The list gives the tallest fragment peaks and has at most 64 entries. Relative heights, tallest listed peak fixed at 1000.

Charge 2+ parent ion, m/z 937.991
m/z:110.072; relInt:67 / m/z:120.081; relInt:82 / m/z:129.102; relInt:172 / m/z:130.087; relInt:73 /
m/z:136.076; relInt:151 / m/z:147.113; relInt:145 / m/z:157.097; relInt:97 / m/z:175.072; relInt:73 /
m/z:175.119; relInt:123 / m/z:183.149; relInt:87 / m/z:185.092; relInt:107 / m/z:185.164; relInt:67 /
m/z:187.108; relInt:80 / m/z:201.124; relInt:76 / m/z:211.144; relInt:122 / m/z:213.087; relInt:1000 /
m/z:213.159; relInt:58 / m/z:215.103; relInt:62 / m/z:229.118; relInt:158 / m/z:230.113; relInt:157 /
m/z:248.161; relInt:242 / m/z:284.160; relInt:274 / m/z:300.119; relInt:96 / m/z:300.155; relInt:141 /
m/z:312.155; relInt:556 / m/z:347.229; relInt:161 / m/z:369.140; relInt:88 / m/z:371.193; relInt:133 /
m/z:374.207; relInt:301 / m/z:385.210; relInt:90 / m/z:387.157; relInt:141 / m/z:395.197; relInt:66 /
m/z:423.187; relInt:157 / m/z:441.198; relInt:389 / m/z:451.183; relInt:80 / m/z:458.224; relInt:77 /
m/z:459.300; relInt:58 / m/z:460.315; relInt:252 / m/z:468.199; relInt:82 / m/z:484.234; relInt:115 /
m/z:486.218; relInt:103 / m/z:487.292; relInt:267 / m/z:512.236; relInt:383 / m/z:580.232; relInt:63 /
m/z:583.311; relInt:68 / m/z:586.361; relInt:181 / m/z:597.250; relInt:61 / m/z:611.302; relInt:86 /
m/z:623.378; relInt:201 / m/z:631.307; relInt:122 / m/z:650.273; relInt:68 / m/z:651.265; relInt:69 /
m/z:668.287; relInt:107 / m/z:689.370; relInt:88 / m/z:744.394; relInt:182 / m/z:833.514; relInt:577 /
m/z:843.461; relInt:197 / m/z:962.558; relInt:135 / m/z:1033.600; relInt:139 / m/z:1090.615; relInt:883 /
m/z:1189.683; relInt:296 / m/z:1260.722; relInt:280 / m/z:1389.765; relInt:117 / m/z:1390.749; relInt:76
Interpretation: SSPDVEAVGAEPLYLVTK
Estimated probability: 0.99
Formula: C84H135N19O29
Monoisotopic mass: 1873.9673 Da
Share of listed intensity explained: 60%
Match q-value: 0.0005
Matched peaks: 147.113 (y1) | 248.161 (y2) | 347.229 (y3) | 460.315 (y4) | 623.378 (y5) | 833.514 (y7) | 962.558 (y8) | 1033.600 (y9) | 1090.615 (y10) | 1189.683 (y11) | 1260.722 (y12) | 1389.765 (y13) | 175.072 (b2) | 486.218 (b5) | 129.102 (y1-H2O) | 130.087 (y1-NH3) | 369.140 (b4-H2O) | 597.250 (b6-H2O) | 668.287 (b7-H2O) | 458.224 (a5) | 300.119 (int. SPD) | 300.155 (int. VEA) | 312.155 (int. PDV) | 374.207 (int. PLY) | 441.198 (int. PDVE) | 487.292 (int. PLYL) | 512.236 (int. PDVEA) | 586.361 (int. PLYLV) | 611.302 (int. PDVEAV) | 136.076 (Imm-Y)

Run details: Organisms in this study: Spodoptera frugiperda and Trichoplusia ni. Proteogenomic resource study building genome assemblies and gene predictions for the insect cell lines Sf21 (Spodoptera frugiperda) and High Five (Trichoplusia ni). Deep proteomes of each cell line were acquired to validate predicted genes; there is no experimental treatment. Experimental condition: strain: Sf21; material: cells; extract: tryptic peptides, high pH reversed-phase prefractionated; method: MaxQuant Andromeda peak list, HCD FTMS. Cleavage enzyme: trypsin. Charge deconvolution was applied to those fragments whose charge was readable.